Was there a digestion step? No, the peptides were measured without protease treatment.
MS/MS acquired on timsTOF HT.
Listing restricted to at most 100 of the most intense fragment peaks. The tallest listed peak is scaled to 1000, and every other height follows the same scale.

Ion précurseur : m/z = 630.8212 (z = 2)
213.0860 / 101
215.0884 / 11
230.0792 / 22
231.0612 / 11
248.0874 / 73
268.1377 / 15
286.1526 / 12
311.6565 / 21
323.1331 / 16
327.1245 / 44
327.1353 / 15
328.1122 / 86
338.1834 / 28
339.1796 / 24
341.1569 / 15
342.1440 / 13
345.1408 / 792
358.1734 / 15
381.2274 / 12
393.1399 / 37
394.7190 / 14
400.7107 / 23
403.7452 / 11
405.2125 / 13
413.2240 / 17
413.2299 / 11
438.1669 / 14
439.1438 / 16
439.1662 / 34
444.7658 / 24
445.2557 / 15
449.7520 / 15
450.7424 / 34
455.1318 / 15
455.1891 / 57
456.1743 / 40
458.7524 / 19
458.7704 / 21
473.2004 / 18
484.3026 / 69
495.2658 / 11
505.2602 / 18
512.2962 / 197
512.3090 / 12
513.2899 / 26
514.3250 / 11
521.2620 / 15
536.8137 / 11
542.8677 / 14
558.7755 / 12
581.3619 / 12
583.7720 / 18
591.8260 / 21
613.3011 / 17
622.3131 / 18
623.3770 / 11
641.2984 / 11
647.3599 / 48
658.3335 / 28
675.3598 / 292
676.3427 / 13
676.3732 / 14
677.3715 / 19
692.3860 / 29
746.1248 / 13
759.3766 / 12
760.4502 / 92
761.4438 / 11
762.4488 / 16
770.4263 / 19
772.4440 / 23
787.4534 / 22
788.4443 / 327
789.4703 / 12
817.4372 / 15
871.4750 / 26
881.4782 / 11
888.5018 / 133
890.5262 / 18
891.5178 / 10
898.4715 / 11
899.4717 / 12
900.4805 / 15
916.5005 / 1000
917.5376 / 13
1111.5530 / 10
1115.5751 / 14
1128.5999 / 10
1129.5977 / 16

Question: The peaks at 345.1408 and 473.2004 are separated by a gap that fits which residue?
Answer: That is a gap of 128.0596, so it matches glutamine (Q) (residue mass 128.0586).

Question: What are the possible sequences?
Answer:
#1 QRQVYIQPDN: very high

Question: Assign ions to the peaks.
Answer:
* 248.09 = y(2)
* 345.14 = y(3)
* 473.20 = y(4)
* 413.22 = b(3)
* 512.30 = b(4)
* 675.36 = b(5)
* 338.18 = b(5)(2+)
* 788.44 = b(6)
* 394.72 = b(6)(2+)
* 916.50 = b(7)
* 458.75 = b(7)(2+)
* 230.08 = y(2)-H2O
* 231.06 = y(2)-NH3
* 328.11 = y(3)-NH3
* 455.19 = y(4)-H2O
* 456.17 = y(4)-NH3
* 268.14 = b(2)-NH3
* 495.27 = b(4)-NH3
* 658.33 = b(5)-NH3
* 770.43 = b(6)-H2O
* 899.47 = b(7)-NH3
* 449.75 = b(7)-H2O(2+)
* 1111.55 = b(9)-NH3
* 484.30 = a(4)
* 647.36 = a(5)
* 760.45 = a(6)
* 888.50 = a(7)
* 622.31 = precursor-NH3(2+)
* 213.09 = int(PD)
* 405.21 = int(YIQ)

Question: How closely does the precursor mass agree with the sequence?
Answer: From the calculated m/z, 630.8202, an error of +1.6 ppm follows.